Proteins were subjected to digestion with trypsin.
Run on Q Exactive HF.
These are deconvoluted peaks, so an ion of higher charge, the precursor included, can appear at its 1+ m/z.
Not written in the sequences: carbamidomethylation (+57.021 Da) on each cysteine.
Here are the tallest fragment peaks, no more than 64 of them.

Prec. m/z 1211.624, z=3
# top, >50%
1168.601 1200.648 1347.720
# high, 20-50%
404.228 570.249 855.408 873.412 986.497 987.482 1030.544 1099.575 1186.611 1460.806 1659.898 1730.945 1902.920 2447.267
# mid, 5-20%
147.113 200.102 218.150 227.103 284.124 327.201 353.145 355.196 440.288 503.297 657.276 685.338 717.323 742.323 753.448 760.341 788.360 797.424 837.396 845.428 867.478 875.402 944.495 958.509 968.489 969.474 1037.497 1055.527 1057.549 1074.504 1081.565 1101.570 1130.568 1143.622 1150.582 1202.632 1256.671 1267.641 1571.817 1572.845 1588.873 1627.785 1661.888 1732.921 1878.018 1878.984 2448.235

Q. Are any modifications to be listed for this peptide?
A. Nope.

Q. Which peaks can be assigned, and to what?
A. 147.113 = y1, 218.150 = y2, 404.228 = y3, 503.297 = y4, 753.448 = y6, 867.478 = y7, 1030.544 = y8, 1143.622 = y9, 1200.648 = y10, 1347.720 = y11, 1460.806 = y12, 1588.873 = y13, 1659.898 = y14, 1730.945 = y15, 1878.018 = y16, 2447.267 = y22, 1267.641 = y23^2, 355.196 = b4, 685.338 = b7, 873.412 = b9, 986.497 = b10, 1099.575 = b11, 1186.611 = b12, 1627.785 = b17, 1902.920 = b19, 1571.817 = y13-NH3, 855.408 = b9-H2O, 968.489 = b10-H2O, 1081.565 = b11-H2O, 1168.601 = b12-H2O, 327.201 = a4, 200.102 = int(AQ), 227.103 = int(PE), 284.124 = int(PEG), 570.249 = int(PEGSAQ)

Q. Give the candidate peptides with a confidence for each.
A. LPSGLGCSTILSPEGSAQFAAQIFGLYNHLVWAK, almost certain, 98%

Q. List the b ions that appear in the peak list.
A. b4, b7, b9, b10, b11, b12, b17 and b19.

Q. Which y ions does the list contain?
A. y1, y2, y3, y4, y6, y7, y8, y9, y10, y11, y12, y13, y14, y15, y16, y22 and y23.